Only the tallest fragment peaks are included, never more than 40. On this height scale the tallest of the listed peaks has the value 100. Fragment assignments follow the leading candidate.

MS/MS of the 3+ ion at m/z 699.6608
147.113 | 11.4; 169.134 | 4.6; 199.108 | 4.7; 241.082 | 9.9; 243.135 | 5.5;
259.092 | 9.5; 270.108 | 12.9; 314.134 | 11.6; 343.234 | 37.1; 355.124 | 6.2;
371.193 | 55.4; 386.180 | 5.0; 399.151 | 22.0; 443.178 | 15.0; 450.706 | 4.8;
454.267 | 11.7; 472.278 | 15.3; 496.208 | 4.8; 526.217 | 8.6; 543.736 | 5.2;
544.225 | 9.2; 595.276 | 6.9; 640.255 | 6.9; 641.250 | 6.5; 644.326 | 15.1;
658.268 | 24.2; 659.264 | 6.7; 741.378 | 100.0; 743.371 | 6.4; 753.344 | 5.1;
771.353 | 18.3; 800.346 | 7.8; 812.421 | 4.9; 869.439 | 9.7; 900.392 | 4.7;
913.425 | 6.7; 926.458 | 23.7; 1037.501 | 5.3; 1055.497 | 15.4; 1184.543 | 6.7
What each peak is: 147.113 y1, 343.234 y3, 472.278 y4, 644.326 y6, 741.378 y7, 371.193 y7++, 812.421 y8, 869.439 y9, 926.458 y10, 1055.497 y11, 1184.543 y12, 800.346 b8, 913.425 b9, 454.267 y4-H2O, 199.108 internal-PT, 241.082 internal-EE-H2O, 243.135 internal-IE, 259.092 internal-EE, 270.108 internal-PGD, 314.134 internal-PTD, 399.151 internal-PGDE, 443.178 internal-PTDE, 496.208 internal-PGDEP, 544.225 internal-PTDET, 595.276 internal-PGDEPV, 658.268 internal-PTDETN
Hits:
1) AAPTDETNIEEGGAPGDEPVK 99%
Formula: C87H137N23O37
Calculated monoisotopic mass: 2095.9546 Da
Backbone bonds with an ion: 11 of 20
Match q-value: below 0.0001
Taxon: Caenorhabditis elegans
Precursor neutral mass: 2095.961 Da
Order not fixed by the main ion series: A1-N8, G16-D17, P19-V20

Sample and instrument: The study covers Caenorhabditis elegans and Homo sapiens. The peptides result from digestion with trypsin. Instrument: Q Exactive HF (fragmentation by HCD).